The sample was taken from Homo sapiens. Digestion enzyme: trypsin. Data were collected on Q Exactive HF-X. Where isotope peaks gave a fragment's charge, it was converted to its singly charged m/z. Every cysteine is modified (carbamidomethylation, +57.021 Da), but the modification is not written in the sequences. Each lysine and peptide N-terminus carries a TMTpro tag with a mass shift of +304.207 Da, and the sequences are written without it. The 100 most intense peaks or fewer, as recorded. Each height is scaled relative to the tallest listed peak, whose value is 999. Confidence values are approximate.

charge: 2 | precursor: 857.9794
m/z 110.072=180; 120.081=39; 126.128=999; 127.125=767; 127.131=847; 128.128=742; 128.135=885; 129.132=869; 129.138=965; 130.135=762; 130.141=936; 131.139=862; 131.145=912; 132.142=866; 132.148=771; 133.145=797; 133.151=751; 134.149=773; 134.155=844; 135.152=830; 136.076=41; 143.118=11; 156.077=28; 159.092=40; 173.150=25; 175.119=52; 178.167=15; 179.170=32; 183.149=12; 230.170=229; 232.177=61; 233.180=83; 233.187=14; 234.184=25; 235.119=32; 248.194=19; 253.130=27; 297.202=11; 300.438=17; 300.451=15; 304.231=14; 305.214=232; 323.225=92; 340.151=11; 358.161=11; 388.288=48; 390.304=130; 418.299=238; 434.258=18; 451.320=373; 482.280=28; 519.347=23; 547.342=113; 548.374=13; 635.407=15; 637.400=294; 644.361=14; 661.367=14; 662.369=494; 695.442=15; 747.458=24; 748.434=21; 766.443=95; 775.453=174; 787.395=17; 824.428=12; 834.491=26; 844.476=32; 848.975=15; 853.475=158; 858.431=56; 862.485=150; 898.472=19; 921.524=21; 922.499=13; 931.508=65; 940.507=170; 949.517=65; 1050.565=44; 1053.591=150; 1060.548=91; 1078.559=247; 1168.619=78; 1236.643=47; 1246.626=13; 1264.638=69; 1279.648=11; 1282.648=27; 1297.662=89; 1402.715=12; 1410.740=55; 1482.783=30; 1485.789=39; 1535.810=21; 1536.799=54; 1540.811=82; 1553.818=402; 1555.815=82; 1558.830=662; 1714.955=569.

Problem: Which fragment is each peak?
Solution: 126.13 [tag reporter], 127.13 [tag reporter], 127.13 [tag reporter], 128.13 [tag reporter], 128.14 [tag reporter], 129.13 [tag reporter], 129.14 [tag reporter], 130.14 [tag reporter], 130.14 [tag reporter], 131.14 [tag reporter], 131.15 [tag reporter], 132.14 [tag reporter], 132.15 [tag reporter], 133.15 [tag reporter], 133.15 [tag reporter], 134.15 [tag reporter], 134.16 [tag reporter], 135.15 [tag reporter], 159.09 [imm. W], 305.21 [intact tag], 340.15 [internal EDL-H2O], 358.16 [internal EDL], 390.30 [a1], 418.30 [b1], 451.32 [y1], 519.35 [a2], 547.34 [b2], 637.40 [y2], 644.36 [b3-H2O], 662.37 [b3], 747.46 [a4], 748.43 [y3-H2O], 766.44 [y3], 775.45 [b4], 834.49 [a5], 844.48 [b5-H2O], 848.98 [p-H2O^2], 853.48 [y4], 862.49 [b5], 921.52 [a6], 922.50 [y5-H2O], 931.51 [b6-H2O], 940.51 [y5], 949.52 [b6], 1050.57 [a7], 1053.59 [y6], 1060.55 [b7-H2O], 1078.56 [b7], 1168.62 [y7], 1236.64 [a8], 1246.63 [b8-H2O], 1264.64 [b8], 1279.65 [y8-H2O], 1297.66 [y8], 1714.96 [p]

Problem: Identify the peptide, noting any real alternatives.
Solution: LEDLSSEWK (confidence 99%)